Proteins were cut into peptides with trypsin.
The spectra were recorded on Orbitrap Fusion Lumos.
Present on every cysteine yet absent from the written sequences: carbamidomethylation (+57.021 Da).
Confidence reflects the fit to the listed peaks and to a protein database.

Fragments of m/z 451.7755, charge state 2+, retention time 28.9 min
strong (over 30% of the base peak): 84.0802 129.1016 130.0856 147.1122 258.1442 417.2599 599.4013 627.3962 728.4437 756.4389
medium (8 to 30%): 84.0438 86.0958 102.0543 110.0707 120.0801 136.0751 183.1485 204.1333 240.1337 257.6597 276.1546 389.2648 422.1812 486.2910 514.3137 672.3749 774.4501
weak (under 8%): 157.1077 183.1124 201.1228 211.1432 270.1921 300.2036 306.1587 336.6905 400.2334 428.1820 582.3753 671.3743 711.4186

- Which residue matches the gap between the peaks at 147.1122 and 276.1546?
  The difference is 129.0424, which corresponds to glutamate (E), residue mass 129.0426.

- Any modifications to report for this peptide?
  Nope.

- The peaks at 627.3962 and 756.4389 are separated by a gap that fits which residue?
  Measured gap 129.0427 versus residue mass 129.0426: a match to glutamate (E).

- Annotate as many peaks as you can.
  immonium E-H2O 84.0438 | immonium K-NH3 84.0802 | immonium L/I 86.0958 | immonium E 102.0543 | immonium F 120.0801 | y1-H2O 129.1016 | y1-NH3 130.0856 | y1 147.1122 | int(PI-CO) 183.1485 | int(PI) 211.1432 | b4++ 257.6597 | y2-H2O 258.1442 | b2 270.1921 | y2 276.1546 | a3 389.2648 | b3-NH3 400.2334 | b3 417.2599 | y4 486.2910 | b4 514.3137 | a5 599.4013 | b5 627.3962 | a6 728.4437 | b6 756.4389

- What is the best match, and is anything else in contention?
  1. RLFPIEK - confident

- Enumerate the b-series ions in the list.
  b2, b3, b4, b5 and b6.